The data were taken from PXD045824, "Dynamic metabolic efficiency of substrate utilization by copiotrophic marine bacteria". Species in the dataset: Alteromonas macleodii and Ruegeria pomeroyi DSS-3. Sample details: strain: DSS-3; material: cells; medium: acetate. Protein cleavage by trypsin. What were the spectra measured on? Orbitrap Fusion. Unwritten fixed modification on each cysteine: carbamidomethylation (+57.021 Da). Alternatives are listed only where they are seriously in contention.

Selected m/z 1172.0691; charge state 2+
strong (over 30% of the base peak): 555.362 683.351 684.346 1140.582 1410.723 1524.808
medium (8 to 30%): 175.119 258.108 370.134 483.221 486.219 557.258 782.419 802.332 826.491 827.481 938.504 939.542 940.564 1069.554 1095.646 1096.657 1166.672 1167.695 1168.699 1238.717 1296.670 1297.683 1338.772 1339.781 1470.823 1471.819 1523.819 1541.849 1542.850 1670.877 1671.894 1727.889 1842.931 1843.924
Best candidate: GDGGTIDGFLNGVAMGVVPYFTR
Certainty: secure, 99%
Formula: C105H159N27O32S
Precursor mass error: -5.5 ppm
Cleavages seen: 12 of 22
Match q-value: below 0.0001
Protein match: NADH dehydrogenase I, L subunit (nuoL, Q5LPT4)
Position in protein: 657-679
Taxon: Ruegeria pomeroyi
Measured neutral mass: 2342.124 Da
Ion assignments:
m/z 175.119: y1
m/z 370.134: b5-H2O
m/z 483.221: b6-H2O
m/z 683.351: y5
m/z 782.419: y6
m/z 802.332: b9-H2O
m/z 938.504: y8
m/z 1069.554: y9
m/z 1140.582: y10
m/z 1296.670: y12
m/z 1297.683: y12 13C
m/z 1410.723: y13
m/z 1523.819: y14
m/z 1670.877: y15
m/z 1671.894: y15 13C
m/z 1727.889: y16
m/z 1842.931: y17
m/z 1843.924: y17 13C